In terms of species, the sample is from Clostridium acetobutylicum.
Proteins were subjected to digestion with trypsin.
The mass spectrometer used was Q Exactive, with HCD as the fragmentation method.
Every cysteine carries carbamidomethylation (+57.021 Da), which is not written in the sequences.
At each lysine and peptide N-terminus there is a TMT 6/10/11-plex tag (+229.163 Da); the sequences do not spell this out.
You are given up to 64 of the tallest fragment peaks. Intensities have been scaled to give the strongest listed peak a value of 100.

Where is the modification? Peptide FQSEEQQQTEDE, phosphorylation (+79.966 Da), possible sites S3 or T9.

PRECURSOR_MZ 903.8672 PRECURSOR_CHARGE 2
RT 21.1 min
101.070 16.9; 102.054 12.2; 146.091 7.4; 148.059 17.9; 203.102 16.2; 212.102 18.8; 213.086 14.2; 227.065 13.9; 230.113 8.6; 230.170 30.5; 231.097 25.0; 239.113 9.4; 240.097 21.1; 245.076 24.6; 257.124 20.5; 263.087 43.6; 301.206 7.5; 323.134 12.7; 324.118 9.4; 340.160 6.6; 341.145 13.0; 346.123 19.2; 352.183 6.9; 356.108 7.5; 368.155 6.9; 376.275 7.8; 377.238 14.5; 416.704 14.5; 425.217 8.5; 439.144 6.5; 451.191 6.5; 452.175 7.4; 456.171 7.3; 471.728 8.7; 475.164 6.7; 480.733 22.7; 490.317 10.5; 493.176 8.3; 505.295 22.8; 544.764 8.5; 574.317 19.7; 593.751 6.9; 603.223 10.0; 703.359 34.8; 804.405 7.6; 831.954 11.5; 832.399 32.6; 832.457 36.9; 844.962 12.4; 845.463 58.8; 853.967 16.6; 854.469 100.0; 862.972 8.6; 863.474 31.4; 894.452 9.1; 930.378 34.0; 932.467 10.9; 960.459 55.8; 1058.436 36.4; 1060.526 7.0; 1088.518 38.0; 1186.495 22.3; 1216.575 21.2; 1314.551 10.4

Placement on S3 fits b(5) at 930.378, b(6) at 1058.436 and b(7) at 1186.495; placement on T9 does not. The modification is placed on S3, which gives FQS[+79.9663]EEQQQTEDE.

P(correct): 0.99
Labelled peaks:
m/z 148.059: y(1)
m/z 263.087: y(2)
m/z 493.176: y(4)
m/z 377.238: b(1)
m/z 505.295: b(2)
m/z 930.378: b(5)
m/z 1058.436: b(6)
m/z 1186.495: b(7)
m/z 1314.551: b(8)
m/z 245.076: y(2)-H2O
m/z 475.164: y(4)-H2O
m/z 603.223: y(5)-H2O
m/z 574.317: b(3)-H3PO4
m/z 703.359: b(4)-H3PO4
m/z 832.399: b(5)-H3PO4
m/z 960.459: b(6)-H3PO4
m/z 1088.518: b(7)-H3PO4
m/z 1216.575: b(8)-H3PO4
m/z 346.123: int. TED
m/z 101.070: imm Q
m/z 102.054: imm E
m/z 230.170: intact tag